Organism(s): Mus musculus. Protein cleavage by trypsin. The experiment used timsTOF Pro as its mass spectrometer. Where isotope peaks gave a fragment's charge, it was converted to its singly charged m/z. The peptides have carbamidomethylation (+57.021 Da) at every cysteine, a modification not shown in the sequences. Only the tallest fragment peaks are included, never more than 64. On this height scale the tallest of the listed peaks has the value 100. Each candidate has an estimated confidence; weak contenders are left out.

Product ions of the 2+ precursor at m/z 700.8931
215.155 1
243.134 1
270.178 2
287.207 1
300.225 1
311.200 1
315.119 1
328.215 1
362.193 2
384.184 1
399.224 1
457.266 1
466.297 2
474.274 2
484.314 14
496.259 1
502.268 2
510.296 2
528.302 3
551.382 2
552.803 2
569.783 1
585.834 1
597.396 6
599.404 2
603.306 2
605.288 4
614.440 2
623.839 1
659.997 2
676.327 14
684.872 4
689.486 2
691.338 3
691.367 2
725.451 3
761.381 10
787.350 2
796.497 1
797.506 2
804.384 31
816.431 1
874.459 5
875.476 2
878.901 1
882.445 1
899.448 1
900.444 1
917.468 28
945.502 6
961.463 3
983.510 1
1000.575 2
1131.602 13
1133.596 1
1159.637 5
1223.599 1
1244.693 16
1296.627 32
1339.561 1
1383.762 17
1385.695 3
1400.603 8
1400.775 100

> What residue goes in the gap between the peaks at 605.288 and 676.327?
With a residue mass of 71.037, alanine (A) matches the gap of 71.039.

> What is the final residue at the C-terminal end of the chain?
Lysine, K.

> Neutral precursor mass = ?
Using (m/z − 1.00728) × 2, the mass is 1399.772 Da.

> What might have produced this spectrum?
GVLK[hydroxyisobutyryl]IQAENTNK (90%)

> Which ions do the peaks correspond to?
  270.178 b3
  466.297 b4-H2O
  484.314 b4
  597.396 b5
  605.288 y5
  676.327 y6
  725.451 b6
  787.350 y7-NH3
  796.497 b7
  804.384 y7
  899.448 y8-H2O
  900.444 y8-NH3
  917.468 y8
  1131.602 y9
  1244.693 y10
  1400.775 prec

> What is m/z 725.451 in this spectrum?
The ion observed at m/z 725.451 is b6. It represents the first 6 residues (GVLKIQ), charge 1+.